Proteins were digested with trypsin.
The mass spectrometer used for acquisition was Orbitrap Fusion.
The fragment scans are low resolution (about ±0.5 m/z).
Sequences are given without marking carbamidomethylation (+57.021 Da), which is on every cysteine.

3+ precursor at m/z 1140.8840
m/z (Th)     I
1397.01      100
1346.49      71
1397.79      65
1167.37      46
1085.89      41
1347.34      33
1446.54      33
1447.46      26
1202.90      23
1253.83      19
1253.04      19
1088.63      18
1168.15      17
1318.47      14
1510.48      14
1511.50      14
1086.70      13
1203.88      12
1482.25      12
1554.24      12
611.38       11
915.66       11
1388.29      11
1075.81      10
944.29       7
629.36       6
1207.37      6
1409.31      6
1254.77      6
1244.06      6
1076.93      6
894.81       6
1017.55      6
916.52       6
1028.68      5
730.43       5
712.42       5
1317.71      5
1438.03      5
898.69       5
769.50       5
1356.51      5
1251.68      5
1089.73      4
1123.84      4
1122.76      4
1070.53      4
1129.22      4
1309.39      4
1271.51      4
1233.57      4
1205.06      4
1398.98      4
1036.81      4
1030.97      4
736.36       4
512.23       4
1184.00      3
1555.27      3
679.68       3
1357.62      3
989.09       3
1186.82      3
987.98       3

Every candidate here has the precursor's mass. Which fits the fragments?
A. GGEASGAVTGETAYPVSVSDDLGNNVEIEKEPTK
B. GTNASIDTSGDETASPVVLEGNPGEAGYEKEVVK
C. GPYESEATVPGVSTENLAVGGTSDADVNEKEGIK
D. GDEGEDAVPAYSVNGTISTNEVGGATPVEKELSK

A, that is, GGEASGAVTGETAYPVSVSDDLGNNVEIEKEPTK. Matched ions (b and y): 25 for A, 3 for B, 5 for C and 2 for D.

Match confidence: 99%
What each peak is:
1397.01	y26^2
1346.49	y25^2
1167.37	y21^2
1085.89	y20^2
1446.54	y27^2
1202.90	y22^2
1253.04	y23^2
1088.63	b13
1510.48	y29^2
1554.24	y30^2
611.38	b8-H2O
629.36	b8
1017.55	b12
730.43	b9
712.42	b9-H2O
1317.71	y24^2
1251.68	b14
1089.73	b13 isotope
1070.53	b13-H2O
1233.57	b14-H2O
512.23	b7-H2O
1186.82	y10